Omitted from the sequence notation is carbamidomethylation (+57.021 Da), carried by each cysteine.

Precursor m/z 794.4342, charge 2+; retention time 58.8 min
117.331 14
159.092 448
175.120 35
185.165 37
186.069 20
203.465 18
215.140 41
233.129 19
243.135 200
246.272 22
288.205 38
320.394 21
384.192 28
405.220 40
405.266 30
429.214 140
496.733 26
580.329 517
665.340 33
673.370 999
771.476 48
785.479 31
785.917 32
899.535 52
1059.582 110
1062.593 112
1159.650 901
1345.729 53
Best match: LEWPYQEQLLLR (99%)
Calculated monoisotopic mass: 1586.8457 Da | Backbone bonds with an ion: 7 of 11 | Observed mass: 1586.854 Da | Order not shown by the fragments: L1-E2, E7-L10
Annotation:
y1 175.120
y2 288.205
y6 771.476
y7 899.535
y8 1062.593
y9 1159.650
y9²⁺ 580.329
y10 1345.729
y10²⁺ 673.370
b2 243.135
b3 429.214
a2 215.140
prec-NH3²⁺ 785.917
imm. W 159.092

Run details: The sample comes from Homo sapiens. Proteolysis: trypsin. The method of fragmentation was HCD.